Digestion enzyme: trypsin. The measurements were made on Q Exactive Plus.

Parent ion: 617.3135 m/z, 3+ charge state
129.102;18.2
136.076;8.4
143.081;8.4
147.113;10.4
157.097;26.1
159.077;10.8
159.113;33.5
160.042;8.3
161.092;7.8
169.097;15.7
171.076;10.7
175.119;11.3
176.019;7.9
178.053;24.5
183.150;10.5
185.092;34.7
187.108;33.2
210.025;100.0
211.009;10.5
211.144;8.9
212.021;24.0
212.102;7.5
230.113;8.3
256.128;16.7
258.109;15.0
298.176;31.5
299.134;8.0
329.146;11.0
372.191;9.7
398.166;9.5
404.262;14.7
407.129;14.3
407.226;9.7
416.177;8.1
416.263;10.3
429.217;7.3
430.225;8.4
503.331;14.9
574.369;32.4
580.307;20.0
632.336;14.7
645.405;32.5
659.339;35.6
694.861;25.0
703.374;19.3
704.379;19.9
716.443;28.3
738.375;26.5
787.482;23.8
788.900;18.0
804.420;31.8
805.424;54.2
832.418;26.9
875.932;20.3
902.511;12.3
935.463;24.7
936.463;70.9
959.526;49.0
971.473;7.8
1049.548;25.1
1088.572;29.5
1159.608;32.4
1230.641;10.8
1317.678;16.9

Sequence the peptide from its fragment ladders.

Precursor m/z 617.3135 at 3+ works out to 1848.919 Da neutral mass.

y series, read from the C-terminus, starting from water plus a proton (19.018):
y1 147.113: +128.095 = K
y3 404.262: +257.149 = possibly E + K, or R + T (order not shown)
y4 503.331: +99.069 = V
y5 574.369: +71.038 = A
y6 645.405: +71.036 = A
y7 716.443: +71.038 = A
y8 787.482: +71.039 = A
y9 902.511: +115.029 = D
y10 959.526: +57.015 = G
y11 1088.572: +129.046 = E
y12 1159.608: +71.036 = A
y13 1230.641: +71.033 = A
y14 1317.678: +87.037 = S
Gap from the last y ion to MH+: 532.25 = unidentified residues

These steps get as far as <gap 532.25>SAAEGDAAAAV<gap 257.149>K, leaving the gaps open.

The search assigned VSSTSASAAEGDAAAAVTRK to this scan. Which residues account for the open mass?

The gap of 532.25 is VSSTSA, calculated 532.249.
The gap of 257.149 is TR, calculated 257.149.
Peptide mass: 1848.918 Da (calculated).

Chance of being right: 0.99
Peaks accounted for: [(147.113, "y1"), (404.262, "y3"), (503.331, "y4"), (574.369, "y5"), (645.405, "y6"), (716.443, "y7"), (787.482, "y8"), (902.511, "y9"), (959.526, "y10"), (1088.572, "y11"), (1159.608, "y12"), (580.307, "y12^2+"), (1230.641, "y13"), (1317.678, "y14"), (659.339, "y14^2+"), (694.861, "y15^2+"), (738.375, "y16^2+"), (788.900, "y17^2+"), (832.418, "y18^2+"), (875.932, "y19^2+"), (187.108, "b2"), (129.102, "y1-18"), (169.097, "b2-18"), (256.128, "b3-18"), (159.113, "a2"), (143.081, "internal AA"), (159.077, "internal SA"), (212.102, "internal ASA-18"), (230.113, "internal ASA"), (258.109, "internal AEG"), (329.146, "internal AAEG")]
Likely also present: SPIMTATDVAAR, charge 2, m/z 616.82; its peaks: y1 175.119, b2 185.092, b3 298.176, y4 416.263, b4 429.217, y6 632.336, y7 703.374, y8 804.420, y9 935.463